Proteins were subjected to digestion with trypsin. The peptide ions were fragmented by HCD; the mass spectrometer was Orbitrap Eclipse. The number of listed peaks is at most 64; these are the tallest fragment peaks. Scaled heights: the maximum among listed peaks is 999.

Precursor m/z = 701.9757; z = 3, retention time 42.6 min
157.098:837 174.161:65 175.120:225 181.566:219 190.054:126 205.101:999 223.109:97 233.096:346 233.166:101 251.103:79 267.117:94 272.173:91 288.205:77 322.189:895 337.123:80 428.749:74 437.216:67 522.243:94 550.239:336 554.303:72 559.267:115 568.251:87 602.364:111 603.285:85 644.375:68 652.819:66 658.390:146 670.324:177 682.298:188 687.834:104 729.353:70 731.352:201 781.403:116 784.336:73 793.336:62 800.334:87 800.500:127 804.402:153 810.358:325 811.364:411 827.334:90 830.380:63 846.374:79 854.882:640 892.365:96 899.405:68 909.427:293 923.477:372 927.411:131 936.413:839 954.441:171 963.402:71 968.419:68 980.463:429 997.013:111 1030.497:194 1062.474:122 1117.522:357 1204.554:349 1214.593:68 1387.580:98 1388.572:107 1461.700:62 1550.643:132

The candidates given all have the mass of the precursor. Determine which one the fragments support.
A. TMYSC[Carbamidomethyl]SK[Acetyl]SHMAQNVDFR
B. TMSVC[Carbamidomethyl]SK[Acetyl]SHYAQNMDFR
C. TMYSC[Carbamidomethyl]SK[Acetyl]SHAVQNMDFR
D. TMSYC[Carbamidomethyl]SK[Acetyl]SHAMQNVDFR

Option C, TMYSC[Carbamidomethyl]SK[Acetyl]SHAVQNMDFR.

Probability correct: 99%
Ions assigned: 175.12 -> y1, 205.10 -> a2, 223.11 -> internal YS-CO, 233.10 -> b2, 251.10 -> internal YS, 322.19 -> y2, 437.22 -> y3, 559.27 -> y9++, 568.25 -> y4, 682.30 -> y5, 687.83 -> y11++, 731.35 -> y12++, 793.34 -> y6-NH3, 810.36 -> y6, 811.36 -> y13++, 846.37 -> y14-NH3++, 854.88 -> y14++, 909.43 -> y7, 927.41 -> y15-H2O++, 936.41 -> y15++, 980.46 -> y8, 1117.52 -> y9, 1204.55 -> y10, 1461.70 -> y12